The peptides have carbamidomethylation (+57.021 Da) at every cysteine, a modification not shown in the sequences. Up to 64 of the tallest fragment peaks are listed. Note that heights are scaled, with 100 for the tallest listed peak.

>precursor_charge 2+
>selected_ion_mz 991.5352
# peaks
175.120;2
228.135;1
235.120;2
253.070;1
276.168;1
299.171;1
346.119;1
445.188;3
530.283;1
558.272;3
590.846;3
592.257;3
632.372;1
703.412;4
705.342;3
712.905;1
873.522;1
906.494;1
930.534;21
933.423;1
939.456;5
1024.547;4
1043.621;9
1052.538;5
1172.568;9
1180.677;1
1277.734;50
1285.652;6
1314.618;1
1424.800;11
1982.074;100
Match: IGGACVFPHIGGIAGSVITR, probability 0.99
Modifications: only the fixed ones
Molecular formula: C88H144N26O24S
Calculated monoisotopic mass: 1981.0568 Da
Precursor error: -0.5 ppm
Explained intensity: 90%
Backbone bonds with an ion: 13 of 19
From protein: Translocator protein (NEMVEDRAFT_v1g167042, A7S6F6)
Order not fixed by the main ion series: I1-G2, C5-V6, G12-I13, G15-I18
Peaks accounted for: {"175.12": "y1", "228.14": "b3", "235.12": "int. PH", "276.17": "y2", "299.17": "b4", "346.12": "int. GGAC", "558.27": "b6", "590.85": "y12 2+", "632.37": "y6", "703.41": "y7", "705.34": "b7", "712.91": "y14 2+", "873.52": "y9", "906.49": "y18 2+", "930.53": "y10", "939.46": "b9", "1024.55": "a10", "1043.62": "y11", "1052.54": "b10", "1180.68": "y12", "1277.73": "y13", "1424.80": "y14", "1982.07": "precursor"}

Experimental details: The sample is from Nematostella vectensis. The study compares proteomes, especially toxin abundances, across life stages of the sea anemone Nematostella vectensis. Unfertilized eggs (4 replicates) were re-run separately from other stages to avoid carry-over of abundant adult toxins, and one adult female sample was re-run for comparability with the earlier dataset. The sample was digested using trypsin. Spectra were acquired on Q Exactive. Fragment m/z values are singly charged equivalents where a charge could be assigned, and as recorded otherwise.